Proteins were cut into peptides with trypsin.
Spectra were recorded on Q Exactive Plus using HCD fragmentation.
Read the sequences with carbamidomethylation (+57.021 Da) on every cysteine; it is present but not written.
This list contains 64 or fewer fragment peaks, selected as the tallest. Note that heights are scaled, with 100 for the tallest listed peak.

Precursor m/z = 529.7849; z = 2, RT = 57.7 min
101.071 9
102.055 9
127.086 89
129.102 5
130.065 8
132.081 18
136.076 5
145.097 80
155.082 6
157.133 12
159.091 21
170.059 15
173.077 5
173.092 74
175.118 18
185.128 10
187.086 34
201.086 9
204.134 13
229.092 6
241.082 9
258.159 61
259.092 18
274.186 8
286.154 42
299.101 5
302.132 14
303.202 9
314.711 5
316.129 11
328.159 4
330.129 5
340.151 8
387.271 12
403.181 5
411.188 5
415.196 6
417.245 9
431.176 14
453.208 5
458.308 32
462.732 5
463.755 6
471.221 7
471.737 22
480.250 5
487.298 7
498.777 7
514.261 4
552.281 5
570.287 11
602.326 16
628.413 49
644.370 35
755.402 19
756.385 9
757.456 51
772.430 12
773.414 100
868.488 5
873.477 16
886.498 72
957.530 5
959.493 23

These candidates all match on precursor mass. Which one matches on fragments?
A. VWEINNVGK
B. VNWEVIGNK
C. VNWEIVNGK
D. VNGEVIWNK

A. How many b and y ions does each candidate match? 9 for A, 2 for B, 4 for C and 2 for D.

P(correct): 99%
Fragment matches:
773.414  y7
258.159  a2
286.154  b2
644.370  y6
959.493  y8
471.737  y8-17^2+
159.091  imm. W
755.402  y7-18
204.134  y2
303.202  y3
756.385  y7-17
417.245  y4
102.055  imm. E
471.221  int EINN
415.196  b3
480.250  y8^2+
129.102  y1-18
514.261  y5-17
328.159  int NNV
Probable second peptide in the scan: TAEEVAALVR (2+, m/z 529.80): b2 173.092, y1 175.118, y2 274.186, b3 302.132, y3 387.271, b4 431.176, y4 458.308, y6 628.413, y7 757.456, y8 886.498, y9 957.530